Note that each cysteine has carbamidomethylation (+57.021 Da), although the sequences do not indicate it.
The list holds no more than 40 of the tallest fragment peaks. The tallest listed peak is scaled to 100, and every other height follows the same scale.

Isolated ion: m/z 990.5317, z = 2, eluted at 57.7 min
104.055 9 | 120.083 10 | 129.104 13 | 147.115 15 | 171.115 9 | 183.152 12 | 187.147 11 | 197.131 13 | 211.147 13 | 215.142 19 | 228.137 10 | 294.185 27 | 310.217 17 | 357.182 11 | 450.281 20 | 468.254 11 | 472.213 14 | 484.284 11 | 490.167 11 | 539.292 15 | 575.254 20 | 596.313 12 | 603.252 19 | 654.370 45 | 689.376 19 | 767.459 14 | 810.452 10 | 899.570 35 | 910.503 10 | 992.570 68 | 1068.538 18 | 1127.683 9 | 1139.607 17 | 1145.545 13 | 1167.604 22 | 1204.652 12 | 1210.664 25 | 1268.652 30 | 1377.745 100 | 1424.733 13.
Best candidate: ITLNNGVEM(ox)PQIGFGVFK (99%)
PTMs: oxidation on M9 | Intensity explained: 51% | Taxon: Brochothrix thermosphacta | Residues whose order the peaks leave open: I1-T2, L3-N5, G6-V7, P10-Q11, G13-F14, G15-V16
Ions assigned: 104.06 imm. M | 120.08 imm. F | 129.10 y1-H2O | 147.12 y1 | 171.12 int(IG) | 187.15 a2 | 197.13 b2-H2O | 215.14 b2 | 228.14 int(LN) | 294.19 y2 | 310.22 b3-H2O | 450.28 y4 | 539.29 b5-NH3 | 596.31 b6-NH3 | 654.37 y6 | 767.46 y7 | 992.57 y9 | 1139.61 y10 | 1204.65 y11-CH4SO | 1268.65 y11 | 1424.73 y13

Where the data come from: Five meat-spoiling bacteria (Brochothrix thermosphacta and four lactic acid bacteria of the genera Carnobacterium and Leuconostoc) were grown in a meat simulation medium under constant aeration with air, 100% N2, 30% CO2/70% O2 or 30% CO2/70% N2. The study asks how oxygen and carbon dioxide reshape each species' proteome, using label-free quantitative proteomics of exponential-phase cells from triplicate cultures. Sample details: material: bacterial cells; medium: meat simulation medium; time: exponential growth phase. For digestion, trypsin was used. Spectra were acquired by HCD fragmentation; the instrument was Q Exactive HF-X.